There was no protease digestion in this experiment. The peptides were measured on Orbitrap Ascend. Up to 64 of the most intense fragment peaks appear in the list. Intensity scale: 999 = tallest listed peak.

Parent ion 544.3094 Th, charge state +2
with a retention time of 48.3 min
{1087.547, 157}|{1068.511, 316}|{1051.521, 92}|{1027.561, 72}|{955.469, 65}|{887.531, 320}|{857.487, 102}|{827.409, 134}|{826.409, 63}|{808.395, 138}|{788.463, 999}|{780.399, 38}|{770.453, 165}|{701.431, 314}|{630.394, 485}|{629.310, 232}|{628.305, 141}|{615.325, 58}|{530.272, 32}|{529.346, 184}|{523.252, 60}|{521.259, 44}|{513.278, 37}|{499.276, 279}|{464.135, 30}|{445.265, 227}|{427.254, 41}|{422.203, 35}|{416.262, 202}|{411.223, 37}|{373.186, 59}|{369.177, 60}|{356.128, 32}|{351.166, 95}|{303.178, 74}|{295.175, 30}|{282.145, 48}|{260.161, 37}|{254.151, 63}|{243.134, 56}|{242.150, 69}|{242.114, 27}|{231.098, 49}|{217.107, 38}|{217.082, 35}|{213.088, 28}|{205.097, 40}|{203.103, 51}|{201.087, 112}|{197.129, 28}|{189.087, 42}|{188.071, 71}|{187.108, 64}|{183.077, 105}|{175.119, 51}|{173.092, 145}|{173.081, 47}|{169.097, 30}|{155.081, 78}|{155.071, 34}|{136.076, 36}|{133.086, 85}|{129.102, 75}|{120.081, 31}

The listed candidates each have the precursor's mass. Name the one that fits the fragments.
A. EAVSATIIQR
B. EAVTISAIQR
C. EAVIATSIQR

Option A. The b and y ion matches total 9 for A, 6 for B and 6 for C.

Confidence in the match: very high
Annotated peaks: y1 = 175.12, y2 = 303.18, y3 = 416.26, y4 = 529.35, y5 = 630.39, y6 = 701.43, y7 = 788.46, y8 = 887.53, b2 = 201.09, y7-H2O = 770.45, b2-H2O = 183.08, b3-H2O = 282.15, b4-H2O = 369.18, a2 = 173.09, VS-H2O internal = 169.10, VS internal = 187.11, IQ internal = 242.15